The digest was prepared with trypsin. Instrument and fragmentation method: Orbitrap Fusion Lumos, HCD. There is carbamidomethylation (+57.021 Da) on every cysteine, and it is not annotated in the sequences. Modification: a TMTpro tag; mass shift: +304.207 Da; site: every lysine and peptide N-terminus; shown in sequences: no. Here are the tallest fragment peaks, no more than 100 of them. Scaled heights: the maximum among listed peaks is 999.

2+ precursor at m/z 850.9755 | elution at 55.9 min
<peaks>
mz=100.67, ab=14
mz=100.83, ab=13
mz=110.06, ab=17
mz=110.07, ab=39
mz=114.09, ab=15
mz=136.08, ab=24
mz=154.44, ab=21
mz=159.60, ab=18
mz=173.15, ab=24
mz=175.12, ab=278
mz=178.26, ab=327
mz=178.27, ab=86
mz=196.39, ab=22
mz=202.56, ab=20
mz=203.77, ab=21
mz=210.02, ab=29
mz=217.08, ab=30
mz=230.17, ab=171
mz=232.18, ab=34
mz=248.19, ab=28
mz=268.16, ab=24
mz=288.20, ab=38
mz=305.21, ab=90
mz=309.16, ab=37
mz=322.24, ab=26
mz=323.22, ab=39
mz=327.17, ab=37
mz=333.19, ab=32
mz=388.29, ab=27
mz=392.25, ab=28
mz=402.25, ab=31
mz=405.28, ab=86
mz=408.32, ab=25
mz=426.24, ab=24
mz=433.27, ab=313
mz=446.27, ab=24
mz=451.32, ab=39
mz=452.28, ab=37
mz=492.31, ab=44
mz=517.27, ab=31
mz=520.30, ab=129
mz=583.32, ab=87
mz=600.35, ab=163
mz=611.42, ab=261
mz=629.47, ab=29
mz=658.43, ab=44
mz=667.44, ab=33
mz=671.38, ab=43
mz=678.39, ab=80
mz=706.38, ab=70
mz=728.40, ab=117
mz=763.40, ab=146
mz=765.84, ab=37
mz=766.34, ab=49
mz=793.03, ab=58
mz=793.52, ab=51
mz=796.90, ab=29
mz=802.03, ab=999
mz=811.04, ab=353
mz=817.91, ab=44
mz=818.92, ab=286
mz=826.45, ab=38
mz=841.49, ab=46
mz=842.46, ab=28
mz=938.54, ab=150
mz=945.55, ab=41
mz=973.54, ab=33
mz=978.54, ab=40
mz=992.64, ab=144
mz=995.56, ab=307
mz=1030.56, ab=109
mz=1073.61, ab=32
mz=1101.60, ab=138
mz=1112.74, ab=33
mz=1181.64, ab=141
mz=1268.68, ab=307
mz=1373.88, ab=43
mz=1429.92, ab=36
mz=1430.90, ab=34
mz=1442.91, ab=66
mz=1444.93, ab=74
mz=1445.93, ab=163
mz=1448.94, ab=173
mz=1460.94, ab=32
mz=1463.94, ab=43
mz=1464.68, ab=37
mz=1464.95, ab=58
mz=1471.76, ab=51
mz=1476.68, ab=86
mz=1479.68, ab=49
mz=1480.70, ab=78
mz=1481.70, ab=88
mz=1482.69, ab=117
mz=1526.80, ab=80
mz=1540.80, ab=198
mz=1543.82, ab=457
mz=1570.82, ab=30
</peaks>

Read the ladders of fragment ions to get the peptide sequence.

The precursor at m/z 850.9755 with charge 2+ has a neutral mass of 1699.936 Da.

Beginning at water plus a proton (19.018), read the y ions from the C-terminus:
y1 175.12: +156.10 = R
y3 402.25: +227.13 = a gap consistent with A + R, or L/I + N, or Q + V
y5 600.35: +198.10 = a gap consistent with P + T
y6 671.38: +71.03 = A
y7 728.40: +57.02 = G
y8 841.49: +113.09 = L/I
y9 938.54: +97.05 = P
y10 995.56: +57.02 = G
y11 1181.64: +186.08 = W
y12 1268.68: +87.04 = S
From the last y ion up to MH+: 432.26 = Q with the terminal +304.21

Here is the b series, read from the N-terminus and starting from a proton (1.007):
b1 433.27: +432.26 = Q with the terminal +304.21
b2 520.30: +87.03 = S
b3 706.38: +186.08 = W
b4 763.40: +57.02 = G
b6 973.54: +210.14 = a gap consistent with L/I + P
b7 1030.56: +57.02 = G
b8 1101.60: +71.04 = A

From these steps alone: QSWGPLGA(198.10 Da)(227.13 Da)R. Each L may be isoleucine.

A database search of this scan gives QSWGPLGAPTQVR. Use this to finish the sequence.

PT accounts for the 198.10 gap (calc. 198.100).
QV accounts for the 227.13 gap (calc. 227.127).
Peptide mass: 1699.933 Da (calculated).

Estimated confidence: 99%
Explained peaks: y1 175.12; y3 402.25; y5 600.35; y6 671.38; y7 728.40; y8 841.49; y9 938.54; y10 995.56; y11 1181.64; y12 1268.68; b1 433.27; b2 520.30; b3 706.38; b4 763.40; b6 973.54; b7 1030.56; b8 1101.60; y5-NH3 583.32; y10-NH3 978.54; a1 405.28; a2 492.31; a3 678.39; a6 945.55; a8 1073.61; prec-NH3^2 842.46; GPL internal 268.16; PTQ-H2O internal 309.16; PTQ internal 327.17; PTQV internal 426.24; cleaved tag 305.21